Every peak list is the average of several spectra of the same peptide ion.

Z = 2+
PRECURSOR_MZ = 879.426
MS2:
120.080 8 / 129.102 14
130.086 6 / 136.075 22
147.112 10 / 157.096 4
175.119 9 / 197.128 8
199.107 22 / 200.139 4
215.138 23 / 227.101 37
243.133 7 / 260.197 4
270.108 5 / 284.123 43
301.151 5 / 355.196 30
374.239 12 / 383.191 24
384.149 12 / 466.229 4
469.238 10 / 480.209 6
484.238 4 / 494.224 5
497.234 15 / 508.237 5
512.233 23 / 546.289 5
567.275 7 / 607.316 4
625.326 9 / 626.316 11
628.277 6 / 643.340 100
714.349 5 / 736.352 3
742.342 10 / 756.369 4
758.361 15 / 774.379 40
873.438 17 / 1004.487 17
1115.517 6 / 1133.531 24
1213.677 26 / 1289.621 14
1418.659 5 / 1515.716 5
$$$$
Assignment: ELPEGVEMVMPGDNIK (high, 99%)
Modifications: none
Formula: C75H124N18O26S2
Theoretical neutral mass: 1756.8376 Da
Intensity explained: 75%
Bonds covered: 12 of 15
Fragment ions:
m/z 129.10: y(1)-H2O
m/z 130.09: y(1)-NH3
m/z 147.11: y(1)
m/z 157.10: GV internal
m/z 199.11: PE-CO internal
m/z 215.14: a(2)
m/z 227.10: PE internal
m/z 243.13: b(2)
m/z 260.20: y(2)
m/z 270.11: PGD internal
m/z 284.12: PEG internal
m/z 374.24: y(3)
m/z 383.19: PEGV internal
m/z 384.15: PGDN internal
m/z 497.23: PGDNI internal
m/z 508.24: b(5)-H2O
m/z 512.23: PEGVE internal
m/z 546.29: y(5)
m/z 567.28: y(10)(2+)
m/z 626.32: y(6)-NH3
m/z 643.34: y(6)
m/z 736.35: b(7)-H2O
m/z 756.37: y(7)-H2O
m/z 758.36: y(14)(2+)
m/z 774.38: y(7)
m/z 873.44: y(8)
m/z 1004.49: y(9)
m/z 1115.52: b(10)
m/z 1133.53: y(10)
m/z 1289.62: y(12)
m/z 1418.66: y(13)
m/z 1515.72: y(14)

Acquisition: Sampled organism(s): Escherichia coli. The technique used to fragment the peptides was HCD.